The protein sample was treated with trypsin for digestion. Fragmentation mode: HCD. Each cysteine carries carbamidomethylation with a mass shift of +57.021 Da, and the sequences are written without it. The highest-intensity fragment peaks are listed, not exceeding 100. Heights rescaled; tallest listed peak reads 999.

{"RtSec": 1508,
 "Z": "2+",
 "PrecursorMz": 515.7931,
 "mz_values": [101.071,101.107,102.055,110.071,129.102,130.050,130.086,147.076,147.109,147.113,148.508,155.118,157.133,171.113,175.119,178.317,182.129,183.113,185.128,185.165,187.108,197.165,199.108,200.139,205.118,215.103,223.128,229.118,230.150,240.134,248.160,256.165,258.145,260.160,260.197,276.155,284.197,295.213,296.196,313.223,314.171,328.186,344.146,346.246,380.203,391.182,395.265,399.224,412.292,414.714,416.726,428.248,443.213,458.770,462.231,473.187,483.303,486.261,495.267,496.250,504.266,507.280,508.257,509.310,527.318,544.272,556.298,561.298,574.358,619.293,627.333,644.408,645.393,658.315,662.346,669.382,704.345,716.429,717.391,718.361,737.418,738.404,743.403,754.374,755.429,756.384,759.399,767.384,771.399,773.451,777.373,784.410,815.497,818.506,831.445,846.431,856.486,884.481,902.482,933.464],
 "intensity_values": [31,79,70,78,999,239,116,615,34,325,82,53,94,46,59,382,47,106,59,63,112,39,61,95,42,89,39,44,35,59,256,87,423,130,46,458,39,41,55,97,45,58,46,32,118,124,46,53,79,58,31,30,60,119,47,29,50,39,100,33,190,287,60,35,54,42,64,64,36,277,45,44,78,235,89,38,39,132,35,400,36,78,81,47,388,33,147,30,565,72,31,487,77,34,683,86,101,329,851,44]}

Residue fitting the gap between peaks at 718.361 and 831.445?
The spacing of 113.084 matches leucine or isoleucine (L/I), whose residue mass is 113.084.

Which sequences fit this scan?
{"KALVDLDQ(+0.98)K": "firm, 99%"}

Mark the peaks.
101.107 a(1)+, 129.102 y(1)-H2O+, 130.086 y(1)-NH3+, 147.113 y(1)+, 182.129 b(2)-H2O+, 183.113 b(2)-NH3+, 200.139 b(2)+, 258.145 y(2)-H2O+, 276.155 y(2)+, 284.197 ALV internal, 295.213 b(3)-H2O+, 296.196 b(3)-NH3+, 313.223 b(3)+, 328.186 LVD internal, 344.146 DLD internal, 391.182 y(3)+, 395.265 b(4)-NH3+, 399.224 ALVD internal, 412.292 b(4)+, 443.213 VDLD internal, 473.187 DLDQ(+0.98) internal, 486.261 y(4)-H2O+, 504.266 y(4)+, 507.280 prec-NH3++, 509.310 b(5)-H2O+, 527.318 b(5)+, 619.293 y(5)+, 718.361 y(6)+, 737.418 b(7)-H2O+, 738.404 b(7)-NH3+, 755.429 b(7)+, 831.445 y(7)+, 902.482 y(8)+

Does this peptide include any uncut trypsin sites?
1 missed, following K1.

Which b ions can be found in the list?
b2, b3, b4, b5 and b7.